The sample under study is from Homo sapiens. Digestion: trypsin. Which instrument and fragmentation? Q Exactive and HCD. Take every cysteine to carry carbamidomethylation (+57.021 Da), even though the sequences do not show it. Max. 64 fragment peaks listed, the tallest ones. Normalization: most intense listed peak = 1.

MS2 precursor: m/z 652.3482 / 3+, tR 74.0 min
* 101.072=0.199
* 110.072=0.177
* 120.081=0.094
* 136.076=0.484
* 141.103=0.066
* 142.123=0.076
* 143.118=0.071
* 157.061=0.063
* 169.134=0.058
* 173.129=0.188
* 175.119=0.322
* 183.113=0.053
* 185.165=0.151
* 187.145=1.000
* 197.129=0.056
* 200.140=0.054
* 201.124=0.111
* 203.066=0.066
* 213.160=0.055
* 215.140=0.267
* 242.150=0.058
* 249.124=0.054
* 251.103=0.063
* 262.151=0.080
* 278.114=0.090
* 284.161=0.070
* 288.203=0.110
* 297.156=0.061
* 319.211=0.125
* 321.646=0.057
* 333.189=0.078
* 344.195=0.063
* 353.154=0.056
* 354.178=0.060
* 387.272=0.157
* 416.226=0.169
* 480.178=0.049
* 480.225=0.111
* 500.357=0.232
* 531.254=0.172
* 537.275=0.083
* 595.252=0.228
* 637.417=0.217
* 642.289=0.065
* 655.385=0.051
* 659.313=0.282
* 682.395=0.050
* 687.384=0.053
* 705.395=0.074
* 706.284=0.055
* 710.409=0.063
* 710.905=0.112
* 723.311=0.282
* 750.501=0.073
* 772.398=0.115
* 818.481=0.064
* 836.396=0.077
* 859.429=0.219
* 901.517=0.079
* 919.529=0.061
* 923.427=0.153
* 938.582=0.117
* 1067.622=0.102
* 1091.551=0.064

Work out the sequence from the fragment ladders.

The precursor ion (m/z 652.3482, charge 3+) has a neutral mass of 1954.023 Da.

The y ladder begins at 19.018 (water plus a proton) and is read from the C-terminus:
y1 175.119: +156.101 = R
y2 262.151: +87.032 = S
y3 333.189: +71.038 = A
y4 480.225: +147.036 = M(+15.99)
y5 595.252: +115.027 = D
y6 723.311: +128.059 = Q
y7 836.396: +113.085 = L/I
y8 923.427: +87.031 = S
Delta (MH+ - last y): 1031.60 = an open gap

b series, read from the N-terminus, beginning at a proton (1.007):
b2 215.140: +214.133 = tentatively L/I + T, order unknown
b 705.395: +490.255 = an open gap
b 818.481: +113.086 = L/I
b 919.529: +101.048 = T

From b 919.529, y 923.427 and the neutral mass: 113.08 = L/I

What the steps support is {214.133}{490.255}LTLSLQDM(+15.99)ASR; they leave the rest open. Each L may be isoleucine.

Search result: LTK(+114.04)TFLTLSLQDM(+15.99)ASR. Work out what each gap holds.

Gap 214.133 -> LT (214.132)
Gap 490.255 -> K(+114.04)TF (490.254)
Peptide mass: 1954.019 Da (calculated).

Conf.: very strong, 99%
Identified fragments: {"187.145": "a2", "175.119": "y1", "723.311": "y6", "659.313": "y6-CH4SO", "215.140": "b2", "595.252": "y5", "859.429": "y8-CH4SO", "101.072": "imm(Q)", "531.254": "y5-CH4SO", "416.226": "y4-CH4SO", "923.427": "y8", "772.398": "y7-CH4SO", "480.225": "y4", "120.081": "imm(F)", "262.151": "y2", "901.517": "b7-H2O", "333.189": "y3", "836.396": "y7", "705.395": "b5", "818.481": "b6", "344.195": "b5-H2O²⁺", "919.529": "b7", "353.154": "y6-H2O²⁺", "197.129": "b2-H2O", "706.284": "y6-NH3", "687.384": "b5-H2O"}